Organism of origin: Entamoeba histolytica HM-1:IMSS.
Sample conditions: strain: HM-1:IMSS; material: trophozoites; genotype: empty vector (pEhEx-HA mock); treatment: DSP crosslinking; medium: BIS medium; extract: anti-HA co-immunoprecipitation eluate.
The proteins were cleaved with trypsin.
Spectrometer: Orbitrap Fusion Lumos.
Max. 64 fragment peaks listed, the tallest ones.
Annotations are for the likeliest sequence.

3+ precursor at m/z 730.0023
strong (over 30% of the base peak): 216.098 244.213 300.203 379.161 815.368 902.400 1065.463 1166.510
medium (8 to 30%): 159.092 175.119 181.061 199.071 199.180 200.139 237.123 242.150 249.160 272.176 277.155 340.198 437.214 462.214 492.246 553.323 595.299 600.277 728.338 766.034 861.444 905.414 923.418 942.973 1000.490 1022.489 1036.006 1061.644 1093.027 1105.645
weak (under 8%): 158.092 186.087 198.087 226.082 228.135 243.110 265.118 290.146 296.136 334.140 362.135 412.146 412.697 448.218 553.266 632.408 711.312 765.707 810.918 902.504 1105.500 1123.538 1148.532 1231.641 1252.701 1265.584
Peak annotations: 175.119 y1 +R; 290.146 y2 +D; 437.214 y3 +F; 600.277 y4 +Y; 728.338 y5 +Q; 815.368 y6 +S; 902.400 y7 +S; 1065.463 y8 +Y; 1166.510 y9 +T; 1265.584 y10 +V; 595.299 b5; 923.418 b8 +PC(+57.02)A; 462.214 b8++; 1022.489 b9 +V; 1123.538 b10 +T; 158.092 y1-NH3; 711.312 y5-NH3; 905.414 b8-H2O; 553.266 b10-H2O++; 272.176 a2; 296.136 GHT internal; 379.161 SQY internal; 159.092 immonium W
Potential peptides:
1. WLGHTPC(+57.02)AVTYSSQYFDR 0.99
PTMs: carbamidomethylation on C7 | Molecular formula: C99H138N26O29S | Theoretical neutral mass: 2186.9844 Da | Bond coverage: 11 of 17 | Source protein: glutamine--tRNA ligase (EHI_062700, C4M1P6) | Neutral mass: 2186.985 Da